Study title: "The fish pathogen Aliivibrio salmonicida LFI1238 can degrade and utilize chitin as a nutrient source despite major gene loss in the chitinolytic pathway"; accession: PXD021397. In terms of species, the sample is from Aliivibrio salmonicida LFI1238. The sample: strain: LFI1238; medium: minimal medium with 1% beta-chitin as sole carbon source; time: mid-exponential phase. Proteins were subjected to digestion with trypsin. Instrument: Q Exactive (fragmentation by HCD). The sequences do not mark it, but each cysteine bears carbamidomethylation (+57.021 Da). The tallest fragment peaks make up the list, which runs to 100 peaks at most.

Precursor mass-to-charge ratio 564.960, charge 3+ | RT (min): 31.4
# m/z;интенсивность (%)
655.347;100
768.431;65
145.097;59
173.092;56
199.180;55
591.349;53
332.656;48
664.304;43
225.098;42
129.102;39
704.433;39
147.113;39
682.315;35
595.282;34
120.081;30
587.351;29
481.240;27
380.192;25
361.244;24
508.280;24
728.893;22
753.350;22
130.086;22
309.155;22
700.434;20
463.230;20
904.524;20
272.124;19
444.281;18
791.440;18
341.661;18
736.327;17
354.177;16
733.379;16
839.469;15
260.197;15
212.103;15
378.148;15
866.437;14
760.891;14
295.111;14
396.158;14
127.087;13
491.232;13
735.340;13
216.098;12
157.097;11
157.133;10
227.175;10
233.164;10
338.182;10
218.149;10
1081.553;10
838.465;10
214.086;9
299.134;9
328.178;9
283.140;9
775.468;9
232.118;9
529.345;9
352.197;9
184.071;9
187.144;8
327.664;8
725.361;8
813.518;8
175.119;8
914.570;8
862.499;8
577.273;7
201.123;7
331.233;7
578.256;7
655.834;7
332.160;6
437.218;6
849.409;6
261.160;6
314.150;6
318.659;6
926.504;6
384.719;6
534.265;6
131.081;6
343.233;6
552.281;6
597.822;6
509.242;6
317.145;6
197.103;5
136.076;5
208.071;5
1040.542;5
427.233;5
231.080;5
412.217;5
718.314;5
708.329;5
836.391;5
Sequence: ATPPNATNSAIFM(+15.99)TIK
Probability: 0.99
Elemental formula: C74H121N19O24S
Calculated mass: 1691.8553 Da
Share of listed intensity explained: 51%
Neutral mass: 1691.858 Da
Stretches of unproven order: A1-T2, P3-N5
Peak labels:
| m/z | ion |
|---|---|
| 147.113 | y1 +K |
| 260.197 | y2 +I |
| 361.244 | y3 +T |
| 508.280 | y4 +M(+15.99) |
| 655.347 | y5 +F |
| 328.178 | y5^2 |
| 768.431 | y6 +I |
| 384.719 | y6^2 |
| 839.469 | y7 +A |
| 926.504 | y8 +S |
| 1040.542 | y9 +N |
| 760.891 | y14^2 |
| 173.092 | b2 +AT |
| 481.240 | b5 +PPN |
| 552.281 | b6 +A |
| 129.102 | y1-H2O |
| 130.086 | y1-NH3 |
| 343.233 | y3-H2O |
| 444.281 | y4-CH4SO |
| 591.349 | y5-CH4SO |
| 704.433 | y6-CH4SO |
| 775.468 | y7-CH4SO |
| 862.499 | y8-CH4SO |
| 728.893 | y14-CH4SO^2 |
| 463.230 | b5-H2O |
| 534.265 | b6-H2O |
| 836.391 | b9-H2O |
| 145.097 | a2 |
| 283.140 | int. PNA |
| 309.155 | int. PPN |
| 378.148 | int. FM(+15.99)T-H2O |
| 380.192 | int. PPNA |
| 396.158 | int. FM(+15.99)T |
| 509.242 | int. IFM(+15.99)T |
| 595.282 | int. PPNATN |
| 120.081 | imm(F) |